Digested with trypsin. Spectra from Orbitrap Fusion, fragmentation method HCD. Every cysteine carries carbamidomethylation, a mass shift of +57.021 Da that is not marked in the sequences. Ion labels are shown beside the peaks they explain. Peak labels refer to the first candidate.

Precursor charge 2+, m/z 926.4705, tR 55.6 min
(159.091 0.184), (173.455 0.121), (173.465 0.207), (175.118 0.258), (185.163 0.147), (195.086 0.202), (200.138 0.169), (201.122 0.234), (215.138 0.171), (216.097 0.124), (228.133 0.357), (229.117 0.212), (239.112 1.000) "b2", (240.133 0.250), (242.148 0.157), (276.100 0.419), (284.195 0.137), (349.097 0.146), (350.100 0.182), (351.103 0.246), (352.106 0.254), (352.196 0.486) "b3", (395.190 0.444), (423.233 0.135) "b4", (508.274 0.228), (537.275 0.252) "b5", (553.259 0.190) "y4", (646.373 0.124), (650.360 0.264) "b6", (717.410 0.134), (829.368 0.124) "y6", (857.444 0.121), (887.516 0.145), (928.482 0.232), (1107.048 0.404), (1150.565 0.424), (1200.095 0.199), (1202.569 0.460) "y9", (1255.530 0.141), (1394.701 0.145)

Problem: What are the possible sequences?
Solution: THLANLPIYFEYQDK, near certain

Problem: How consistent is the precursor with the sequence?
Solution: By calculation the m/z is 926.4674, which means an error of +3.3 ppm.

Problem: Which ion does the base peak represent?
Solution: m/z 239.112 is labelled b2, which refers to the first 2 residues (TH), charge 1+.

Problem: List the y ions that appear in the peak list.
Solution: y4, y6 and y9.